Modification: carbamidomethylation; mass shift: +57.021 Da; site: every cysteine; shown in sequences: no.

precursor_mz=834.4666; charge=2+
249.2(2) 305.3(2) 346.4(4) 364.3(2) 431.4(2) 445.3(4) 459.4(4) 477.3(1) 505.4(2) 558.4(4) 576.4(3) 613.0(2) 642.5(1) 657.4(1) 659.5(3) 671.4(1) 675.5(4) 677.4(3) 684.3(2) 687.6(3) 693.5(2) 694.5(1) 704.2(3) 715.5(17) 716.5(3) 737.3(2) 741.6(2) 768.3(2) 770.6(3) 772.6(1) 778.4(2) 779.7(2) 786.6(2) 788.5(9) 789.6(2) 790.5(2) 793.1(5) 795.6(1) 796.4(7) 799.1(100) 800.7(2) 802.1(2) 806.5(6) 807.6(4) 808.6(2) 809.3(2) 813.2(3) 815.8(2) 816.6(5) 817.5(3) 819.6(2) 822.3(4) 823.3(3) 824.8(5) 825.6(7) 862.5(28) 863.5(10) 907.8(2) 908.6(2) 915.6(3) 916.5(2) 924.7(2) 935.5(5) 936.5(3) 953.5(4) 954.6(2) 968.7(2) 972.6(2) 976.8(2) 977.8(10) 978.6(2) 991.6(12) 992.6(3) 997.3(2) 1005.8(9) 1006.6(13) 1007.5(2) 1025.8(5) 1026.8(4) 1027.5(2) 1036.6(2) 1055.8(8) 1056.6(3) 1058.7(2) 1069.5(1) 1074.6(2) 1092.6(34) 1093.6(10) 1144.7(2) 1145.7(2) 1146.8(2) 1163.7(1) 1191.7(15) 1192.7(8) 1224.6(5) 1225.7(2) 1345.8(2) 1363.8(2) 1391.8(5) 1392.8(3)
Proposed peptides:
- YISIVTEFPLTVTGK [0.99]
Mods: none
Formula: C79H126N16O23
Precursor mass error: +0.3 ppm
Explained intensity: 41%
Bonds covered: 6 of 14
Precursor neutral mass: 1666.919 Da
Explained peaks: b4-H2O (459.4); b5-H2O (558.4); b5 (576.4); b6-H2O (659.5); b6 (677.4); y7 (715.5); y7 isotope (716.5); a7 (778.4); b7-H2O (788.5); b7-H2O isotope (789.6); b7 (806.5); parent-H2O²⁺ (825.6); y8 (862.5); y8 isotope (863.5); b8-H2O (935.5); b8-H2O isotope (936.5); b8 (953.5); b8 isotope (954.6); y9 (991.6); y9 isotope (992.6); y10 (1092.6); y10 isotope (1093.6); b10-H2O (1145.7); b10-H2O isotope (1146.8); y11 (1191.7); y11 isotope (1192.7); y13 (1391.8); y13 isotope (1392.8)

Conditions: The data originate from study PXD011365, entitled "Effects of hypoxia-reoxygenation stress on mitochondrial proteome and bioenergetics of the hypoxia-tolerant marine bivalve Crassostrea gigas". Sample organism: Magallana gigas. Sample details: material: gill mitochondria; extract: phosphoprotein-enriched mitochondrial proteins. Proteolysis: trypsin. Low-resolution MS/MS; allow 0.5 m/z on fragment masses.